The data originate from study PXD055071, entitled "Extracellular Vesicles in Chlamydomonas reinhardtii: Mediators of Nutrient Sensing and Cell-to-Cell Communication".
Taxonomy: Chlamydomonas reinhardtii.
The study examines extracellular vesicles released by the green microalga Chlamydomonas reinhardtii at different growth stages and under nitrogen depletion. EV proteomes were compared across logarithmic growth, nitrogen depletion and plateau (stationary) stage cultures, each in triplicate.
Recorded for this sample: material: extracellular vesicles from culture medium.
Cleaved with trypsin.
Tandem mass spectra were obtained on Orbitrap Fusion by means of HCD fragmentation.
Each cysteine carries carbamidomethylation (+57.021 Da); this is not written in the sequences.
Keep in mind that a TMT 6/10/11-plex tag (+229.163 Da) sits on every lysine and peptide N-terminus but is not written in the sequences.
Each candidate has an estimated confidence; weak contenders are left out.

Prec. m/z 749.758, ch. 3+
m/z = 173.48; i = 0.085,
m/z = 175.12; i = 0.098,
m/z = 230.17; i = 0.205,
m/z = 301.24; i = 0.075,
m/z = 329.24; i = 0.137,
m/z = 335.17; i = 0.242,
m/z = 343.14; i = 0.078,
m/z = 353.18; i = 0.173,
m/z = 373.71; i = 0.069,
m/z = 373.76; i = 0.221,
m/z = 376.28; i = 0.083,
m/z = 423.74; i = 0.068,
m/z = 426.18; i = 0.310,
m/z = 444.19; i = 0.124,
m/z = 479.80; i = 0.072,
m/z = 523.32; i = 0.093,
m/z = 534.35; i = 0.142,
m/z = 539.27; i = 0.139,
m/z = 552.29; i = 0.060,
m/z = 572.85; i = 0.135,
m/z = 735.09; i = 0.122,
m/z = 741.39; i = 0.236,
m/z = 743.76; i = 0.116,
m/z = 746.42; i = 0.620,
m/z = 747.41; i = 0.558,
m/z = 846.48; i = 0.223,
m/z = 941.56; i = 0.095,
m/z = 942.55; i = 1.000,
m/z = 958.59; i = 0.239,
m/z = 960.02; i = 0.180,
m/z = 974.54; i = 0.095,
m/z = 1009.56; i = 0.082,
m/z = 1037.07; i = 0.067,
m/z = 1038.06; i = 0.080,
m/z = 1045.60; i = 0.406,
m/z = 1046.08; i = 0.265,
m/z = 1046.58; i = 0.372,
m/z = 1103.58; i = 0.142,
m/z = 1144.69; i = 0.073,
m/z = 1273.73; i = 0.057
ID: VTTTDVQEVSPDITKR [firm]
Modifications: only the fixed ones
Calculated monoisotopic mass: 2246.2524 Da
Bonds covered: 9 of 15
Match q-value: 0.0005
Source protein: Protein tyrosine phosphatase (CHLRE_12g524450v5, A0A2K3D4B0)
Species: Chlamydomonas reinhardtii
Order taken from the database: T2-D5, P11-D12, I13-K15
What each peak is:
175.12,y1
230.17,cleaved tag
301.24,a1
329.24,b1
373.76,y4(2+)
479.80,y6(2+)
523.32,y7(2+)
572.85,y8(2+)
743.76,parent-18(3+)
747.41,b5
846.48,b6
941.56,y6-17
958.59,y6
960.02,y15(2+)
974.54,b7
1037.07,b15(2+)
1103.58,b8
1144.69,y8
1273.73,y9